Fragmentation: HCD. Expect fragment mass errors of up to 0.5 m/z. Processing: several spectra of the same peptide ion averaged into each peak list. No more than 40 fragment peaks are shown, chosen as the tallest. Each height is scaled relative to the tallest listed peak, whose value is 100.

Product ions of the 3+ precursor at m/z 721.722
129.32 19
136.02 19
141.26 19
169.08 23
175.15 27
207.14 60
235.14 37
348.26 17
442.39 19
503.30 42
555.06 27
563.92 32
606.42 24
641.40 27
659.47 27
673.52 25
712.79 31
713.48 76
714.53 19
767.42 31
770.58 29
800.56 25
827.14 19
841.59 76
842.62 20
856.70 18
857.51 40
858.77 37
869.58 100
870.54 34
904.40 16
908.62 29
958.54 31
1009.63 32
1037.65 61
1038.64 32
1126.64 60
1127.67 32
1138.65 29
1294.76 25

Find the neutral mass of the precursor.
The calculation (m/z − 1.00728) × 3 returns 2162.144 Da.

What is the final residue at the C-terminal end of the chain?
Arginine, i.e. R.

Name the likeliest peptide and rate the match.
#1 RLSGSASPLPAPATGSPLPGSSR: secure, 99%

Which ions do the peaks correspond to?
- 869.58: b9+
- 841.59: a9+
- 713.48: y7+
- 1037.65: b11+
- 1126.64: y12+
- 503.30: y5+
- 857.51: y9+
- 870.54: b9+ M+1
- 1038.64: b11+ M+1
- 1127.67: y12+ M+1
- 563.92: y12++
- 958.54: y10+
- 659.47: b7+
- 175.15: y1+
- 641.40: b7-H2O+
- 555.06: y12-H2O++
- 673.52: b15-H2O++
- 1294.76: y14+
- 800.56: y8+
- 136.02: b2++
- 714.53: y7+ M+1
- 904.40: y20++

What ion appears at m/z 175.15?
Ion y1+ is the peak at m/z 175.15: the last residue (R), charge 1+.

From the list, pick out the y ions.
y1, y5, y7, y8, y9, y10, y12, y14 and y20.

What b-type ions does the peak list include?
b2, b7, b9 and b11.

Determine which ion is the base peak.
It is b9+ at m/z 869.58: the first 9 residues (RLSGSASPL), charge 1+.